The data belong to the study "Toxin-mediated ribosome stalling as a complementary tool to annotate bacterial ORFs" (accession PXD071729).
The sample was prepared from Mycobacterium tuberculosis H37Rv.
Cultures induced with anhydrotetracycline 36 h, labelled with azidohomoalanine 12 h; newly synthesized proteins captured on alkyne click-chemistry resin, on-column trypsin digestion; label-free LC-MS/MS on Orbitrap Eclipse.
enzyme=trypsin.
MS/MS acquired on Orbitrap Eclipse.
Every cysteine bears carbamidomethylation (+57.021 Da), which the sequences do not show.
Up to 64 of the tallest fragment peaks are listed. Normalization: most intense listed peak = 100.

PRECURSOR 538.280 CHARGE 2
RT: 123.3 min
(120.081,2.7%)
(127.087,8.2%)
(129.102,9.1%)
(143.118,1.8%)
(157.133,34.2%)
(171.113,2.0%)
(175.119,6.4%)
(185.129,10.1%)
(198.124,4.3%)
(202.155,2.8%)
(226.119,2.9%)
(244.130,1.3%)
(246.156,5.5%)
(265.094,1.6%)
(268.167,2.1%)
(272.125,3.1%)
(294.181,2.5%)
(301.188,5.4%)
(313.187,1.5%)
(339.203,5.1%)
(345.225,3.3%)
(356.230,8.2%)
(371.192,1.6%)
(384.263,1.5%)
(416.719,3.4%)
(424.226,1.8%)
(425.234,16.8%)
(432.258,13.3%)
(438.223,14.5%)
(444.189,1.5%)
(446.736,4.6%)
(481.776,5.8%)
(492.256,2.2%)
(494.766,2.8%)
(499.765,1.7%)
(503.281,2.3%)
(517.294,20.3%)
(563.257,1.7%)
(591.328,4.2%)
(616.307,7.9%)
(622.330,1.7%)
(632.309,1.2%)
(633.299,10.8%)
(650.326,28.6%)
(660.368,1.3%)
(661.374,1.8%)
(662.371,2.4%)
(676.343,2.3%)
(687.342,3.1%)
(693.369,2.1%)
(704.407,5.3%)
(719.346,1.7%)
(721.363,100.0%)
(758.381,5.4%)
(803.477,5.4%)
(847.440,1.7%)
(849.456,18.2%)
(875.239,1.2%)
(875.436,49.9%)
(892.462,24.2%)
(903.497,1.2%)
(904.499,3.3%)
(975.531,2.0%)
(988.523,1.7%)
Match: FGIAAPASADR
Estimated confidence: 90%
Modified residues: none | Theoretical neutral mass: 1074.5458 Da | Matched intensity: 5% | Backbone bonds with an ion: 4 of 10 | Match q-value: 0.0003 | Neutral mass: 1074.545 Da
Interpreted peaks:
Imm-F 120.081
y1 175.119
y6 616.307
y7 687.342
y8 758.381